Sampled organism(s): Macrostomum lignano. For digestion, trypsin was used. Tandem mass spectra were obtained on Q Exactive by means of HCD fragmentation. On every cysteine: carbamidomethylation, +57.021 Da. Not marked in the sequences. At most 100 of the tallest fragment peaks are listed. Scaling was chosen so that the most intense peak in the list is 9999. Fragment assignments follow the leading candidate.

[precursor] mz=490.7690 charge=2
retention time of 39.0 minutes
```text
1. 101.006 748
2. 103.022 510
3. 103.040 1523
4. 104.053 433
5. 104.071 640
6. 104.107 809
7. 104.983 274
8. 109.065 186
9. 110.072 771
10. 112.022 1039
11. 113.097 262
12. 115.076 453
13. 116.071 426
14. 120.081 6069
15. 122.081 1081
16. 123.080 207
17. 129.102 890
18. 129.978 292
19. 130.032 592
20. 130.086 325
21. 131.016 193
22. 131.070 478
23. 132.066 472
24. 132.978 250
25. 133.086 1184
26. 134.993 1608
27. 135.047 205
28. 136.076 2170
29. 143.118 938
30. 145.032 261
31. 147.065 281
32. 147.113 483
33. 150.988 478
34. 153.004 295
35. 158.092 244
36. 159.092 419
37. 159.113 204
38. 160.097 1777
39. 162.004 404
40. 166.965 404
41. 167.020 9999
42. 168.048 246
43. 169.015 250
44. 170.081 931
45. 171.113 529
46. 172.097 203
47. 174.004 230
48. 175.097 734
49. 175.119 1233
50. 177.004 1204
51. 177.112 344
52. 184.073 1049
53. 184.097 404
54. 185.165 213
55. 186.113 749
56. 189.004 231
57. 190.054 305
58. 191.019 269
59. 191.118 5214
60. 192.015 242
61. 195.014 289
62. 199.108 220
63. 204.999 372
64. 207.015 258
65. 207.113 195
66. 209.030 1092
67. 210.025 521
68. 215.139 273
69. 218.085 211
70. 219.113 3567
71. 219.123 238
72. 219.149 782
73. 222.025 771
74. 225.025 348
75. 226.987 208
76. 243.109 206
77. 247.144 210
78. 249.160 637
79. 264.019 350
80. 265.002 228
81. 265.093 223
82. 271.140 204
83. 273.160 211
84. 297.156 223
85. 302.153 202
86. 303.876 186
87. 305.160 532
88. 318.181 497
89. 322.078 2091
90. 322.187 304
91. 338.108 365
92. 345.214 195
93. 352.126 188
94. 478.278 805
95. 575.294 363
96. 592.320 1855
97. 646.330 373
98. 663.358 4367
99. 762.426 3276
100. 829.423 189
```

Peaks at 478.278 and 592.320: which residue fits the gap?
Delta = 114.042; match: asparagine (N) (residue mass 114.043).

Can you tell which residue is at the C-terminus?
The residue is arginine (R).

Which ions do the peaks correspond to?
imm. F 120.081 | y1-NH3 158.092 | y1 175.119 | a2 191.118 | b2 219.113 | ANG internal 243.109 | NGV internal 271.140 | y2-NH3 305.160 | b3 318.181 | y2 322.187 | y4 478.278 | y5-NH3 575.294 | y5 592.320 | y6-NH3 646.330 | y6 663.358 | y7 762.426

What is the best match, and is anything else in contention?
AFVANGVFR (firm)

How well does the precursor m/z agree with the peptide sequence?
The calculated m/z comes out at 490.7693, for an error of -0.5 ppm.

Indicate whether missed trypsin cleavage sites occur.
None were missed.

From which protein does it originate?
E3 ubiquitin-protein ligase (A0A1I8IQQ3), residues 1154 to 1162; the same sequence is also encoded elsewhere (other genes: 8).